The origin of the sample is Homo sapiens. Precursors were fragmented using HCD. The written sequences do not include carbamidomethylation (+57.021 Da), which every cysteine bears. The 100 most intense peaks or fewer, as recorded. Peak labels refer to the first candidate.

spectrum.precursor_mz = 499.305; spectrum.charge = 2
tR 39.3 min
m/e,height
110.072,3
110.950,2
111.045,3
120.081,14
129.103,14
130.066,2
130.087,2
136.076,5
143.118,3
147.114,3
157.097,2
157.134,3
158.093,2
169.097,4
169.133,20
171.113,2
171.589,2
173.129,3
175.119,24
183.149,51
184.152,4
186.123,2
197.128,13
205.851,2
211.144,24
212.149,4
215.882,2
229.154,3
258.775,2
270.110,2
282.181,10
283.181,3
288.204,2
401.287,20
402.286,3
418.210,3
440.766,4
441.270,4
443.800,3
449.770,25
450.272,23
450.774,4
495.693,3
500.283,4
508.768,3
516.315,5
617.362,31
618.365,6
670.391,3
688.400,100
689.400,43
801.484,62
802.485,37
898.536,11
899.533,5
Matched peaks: 175.119 -> y1 +R; 288.204 -> y2 +I; 401.287 -> y3 +L; 516.315 -> y4 +D; 617.362 -> y5 +T; 688.400 -> y6 +A; 801.484 -> y7 +L; 898.536 -> y8 +P; 449.770 -> y8^2; 197.128 -> b2 +VP; 158.093 -> y1-NH3; 670.391 -> y6-H2O; 440.766 -> y8-H2O^2; 169.133 -> a2; 183.149 -> internal-PL-CO; 211.144 -> internal-PL; 282.181 -> internal-PLA; 184.152 -> internal-PL-CO isotope; 212.149 -> internal-PL isotope; 283.181 -> internal-PLA isotope; 402.286 -> y3 isotope; 441.270 -> y8-H2O^2 isotope; 450.272 -> y8^2 isotope; 450.774 -> y8^2 2nd isotope; 618.365 -> y5 isotope; 689.400 -> y6 isotope; 802.485 -> y7 isotope; 899.533 -> y8 isotope
Peptide call: VPLATDLIR, probability 0.99
Modifications: none; Elemental formula: C45H80N12O13; Calculated mass: 996.5968 Da; Backbone bonds with an ion: 8 of 8; Protein: Cyclin-G1 (CCNG1, P51959); Protein positions: 115-123; Observed mass: 996.595 Da; Residues whose order the peaks leave open: none